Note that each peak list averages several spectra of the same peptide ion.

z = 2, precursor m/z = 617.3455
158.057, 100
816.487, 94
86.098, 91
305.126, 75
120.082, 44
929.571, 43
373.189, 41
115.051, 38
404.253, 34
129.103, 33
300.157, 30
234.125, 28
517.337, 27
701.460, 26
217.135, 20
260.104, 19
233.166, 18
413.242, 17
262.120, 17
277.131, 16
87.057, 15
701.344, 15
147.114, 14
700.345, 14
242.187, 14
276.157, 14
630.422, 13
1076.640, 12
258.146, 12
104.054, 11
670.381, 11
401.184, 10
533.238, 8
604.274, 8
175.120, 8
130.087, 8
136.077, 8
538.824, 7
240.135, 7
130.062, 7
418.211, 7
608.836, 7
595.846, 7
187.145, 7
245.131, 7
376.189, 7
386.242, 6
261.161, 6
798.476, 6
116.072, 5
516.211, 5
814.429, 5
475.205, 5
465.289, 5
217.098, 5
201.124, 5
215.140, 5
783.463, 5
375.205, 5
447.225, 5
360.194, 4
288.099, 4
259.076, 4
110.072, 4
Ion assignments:
imm(L/I)	86.098
imm(N)	87.057
imm(F)	120.082
y_1-H2O+	129.103
a_1+	130.062
y_1-NH3+	130.087
y_1+	147.114
b_1+	158.057
internal FI-CO	233.166
internal IK	242.187
y_2-H2O+	258.146
internal FI	261.161
y_2+	276.157
a_2+	277.131
b_2-NH3+	288.099
internal IDA	300.157
b_2+	305.126
internal FID	376.189
y_3-H2O+	386.242
b_3-NH3+	401.184
y_3+	404.253
internal IDAI	413.242
b_3+	418.211
internal FIDA	447.225
y_8++	465.289
b_4-NH3+	516.211
y_4+	517.337
b_4+	533.238
y_9++	538.824
b_5+	604.274
precursor-NH3++	608.836
y_5+	630.422
y_6+	701.460
y_7-H2O+	798.476
y_7+	816.487
y_8+	929.571
y_9+	1076.640
First choice: [+43.0058]-NFIDAIIKEK 0.99
Modified residues: carbamylation on the N-terminus
Elemental formula: C56H92N14O17
Share of listed intensity explained: 73%
Taxon: Escherichia coli

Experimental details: The analysed material came from Escherichia coli. Ion dissociation was performed by HCD.